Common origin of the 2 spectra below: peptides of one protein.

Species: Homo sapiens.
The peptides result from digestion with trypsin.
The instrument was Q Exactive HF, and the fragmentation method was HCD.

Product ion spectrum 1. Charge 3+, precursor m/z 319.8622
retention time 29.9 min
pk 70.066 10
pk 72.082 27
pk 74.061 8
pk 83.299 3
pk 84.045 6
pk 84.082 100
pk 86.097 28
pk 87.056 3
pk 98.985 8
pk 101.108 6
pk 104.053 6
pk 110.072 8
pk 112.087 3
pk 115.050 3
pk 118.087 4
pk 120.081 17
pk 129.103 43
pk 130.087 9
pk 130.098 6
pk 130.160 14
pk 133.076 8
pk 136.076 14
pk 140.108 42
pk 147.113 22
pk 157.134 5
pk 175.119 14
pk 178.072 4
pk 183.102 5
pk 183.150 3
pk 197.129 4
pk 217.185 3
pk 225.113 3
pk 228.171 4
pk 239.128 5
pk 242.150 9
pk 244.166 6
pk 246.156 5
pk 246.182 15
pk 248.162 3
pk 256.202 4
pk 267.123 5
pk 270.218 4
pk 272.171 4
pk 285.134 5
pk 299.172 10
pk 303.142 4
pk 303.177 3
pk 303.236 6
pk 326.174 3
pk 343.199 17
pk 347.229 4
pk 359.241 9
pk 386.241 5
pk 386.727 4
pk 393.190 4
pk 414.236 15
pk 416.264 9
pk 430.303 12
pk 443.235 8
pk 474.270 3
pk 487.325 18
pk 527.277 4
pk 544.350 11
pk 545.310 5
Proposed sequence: KVDAGGK[Propionyl]VK
Confidence: 0.90
Runners-up: nothing close
Interpreted peaks: Imm-V (72.082) | y1^2+ (74.061) | Imm-K-NH3 (84.082) | a1 (101.108) | y1-H2O (129.103) | y1-NH3 (130.087) | y1 (147.113) | b2 (228.171) | y4^2+ (244.166) | y2 (246.182) | internal GGK[Propionyl] (299.172) | b3-NH3 (326.174) | b3 (343.199) | a4 (386.241) | b4 (414.236) | y3 (430.303) | y4 (487.325) | y5 (544.350)

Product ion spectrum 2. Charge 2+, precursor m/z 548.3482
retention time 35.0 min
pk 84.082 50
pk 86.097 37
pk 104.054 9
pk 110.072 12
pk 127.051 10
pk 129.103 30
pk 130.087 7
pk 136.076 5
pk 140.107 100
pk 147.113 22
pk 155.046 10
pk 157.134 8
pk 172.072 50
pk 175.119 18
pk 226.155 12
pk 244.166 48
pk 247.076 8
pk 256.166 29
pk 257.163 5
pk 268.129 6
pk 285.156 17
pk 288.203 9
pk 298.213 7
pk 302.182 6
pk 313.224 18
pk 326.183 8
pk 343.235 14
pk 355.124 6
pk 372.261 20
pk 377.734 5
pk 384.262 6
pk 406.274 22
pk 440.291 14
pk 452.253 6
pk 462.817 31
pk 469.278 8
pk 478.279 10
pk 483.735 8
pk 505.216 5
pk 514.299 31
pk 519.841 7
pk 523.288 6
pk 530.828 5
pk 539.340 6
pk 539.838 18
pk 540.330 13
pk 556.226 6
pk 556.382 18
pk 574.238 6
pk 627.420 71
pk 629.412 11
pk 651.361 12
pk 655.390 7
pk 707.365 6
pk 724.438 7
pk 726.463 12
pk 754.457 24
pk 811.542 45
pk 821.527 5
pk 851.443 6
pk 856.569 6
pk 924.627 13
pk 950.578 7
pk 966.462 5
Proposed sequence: GNLK[Propionyl]AK[Propionyl]KPK
Confidence: 0.90
Runners-up: nothing close
Interpreted peaks: Imm-K-NH3 (84.082) | Imm-L/I (86.097) | y1-H2O (129.103) | y1-NH3 (130.087) | y1 (147.113) | b2-NH3 (155.046) | b2 (172.072) | y2-H2O (226.155) | y2 (244.166) | internal K[Propionyl]A (256.166) | a3 (257.163) | b3-NH3 (268.129) | b3 (285.156) | internal LK[Propionyl] (298.213) | internal K[Propionyl]K (313.224) | y3 (372.261) | internal AK[Propionyl]K (384.262) | y6^2+ (406.274) | internal K[Propionyl]AK[Propionyl] (440.291) | b4-NH3 (452.253) | y7^2+ (462.817) | b4 (469.278) | y8^2+ (519.841) | b5-NH3 (523.288) | p-H2O^2+ (539.340) | p-NH3^2+ (539.838) | y4 (556.382) | y5 (627.420) | b6 (724.438) | y6 (811.542) | y7 (924.627)

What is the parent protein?
Large ribosomal subunit protein eL6 (RPL6, Q02878).

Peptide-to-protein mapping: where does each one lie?
KVDAGGKVK (20-28), GNLKAKKPK (30-38).

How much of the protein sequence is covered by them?
6% (18 of 288 residues).